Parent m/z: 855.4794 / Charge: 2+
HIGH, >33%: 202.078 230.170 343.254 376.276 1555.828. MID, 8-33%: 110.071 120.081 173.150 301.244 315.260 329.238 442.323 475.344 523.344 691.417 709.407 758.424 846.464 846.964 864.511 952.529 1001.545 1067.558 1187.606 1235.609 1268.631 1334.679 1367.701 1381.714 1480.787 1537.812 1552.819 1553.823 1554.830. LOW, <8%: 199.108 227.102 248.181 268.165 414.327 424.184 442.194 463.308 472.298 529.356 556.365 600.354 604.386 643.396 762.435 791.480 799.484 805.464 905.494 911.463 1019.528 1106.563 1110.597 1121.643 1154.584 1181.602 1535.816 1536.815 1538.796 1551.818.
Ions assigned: y1 +K(tmt) (376.276), y2 +F (523.344), y6 (864.511), y11 (1367.701), b1 +(tmt)-I (343.254), b2 +E (472.298), b10 (1187.606), b11 +F (1334.679), a1 (315.260), precursor-18^2 (846.464), precursor-17^2 (846.964), F immonium (120.081), cleaved tag (230.170)
Putative peptide: (tmt)-IEGTTN(deam)ANGVFK(tmt)
Confidence: 35%
Neutral mass: 1708.944 Da

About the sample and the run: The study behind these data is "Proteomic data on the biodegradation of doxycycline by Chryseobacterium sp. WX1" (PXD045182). Taxon: Chryseobacterium sp. P567. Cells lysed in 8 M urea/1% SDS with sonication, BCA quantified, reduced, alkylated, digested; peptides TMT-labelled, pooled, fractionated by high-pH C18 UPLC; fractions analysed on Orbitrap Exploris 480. Proteins were subjected to digestion with trypsin. Acquisition: HCD on Orbitrap Exploris 480.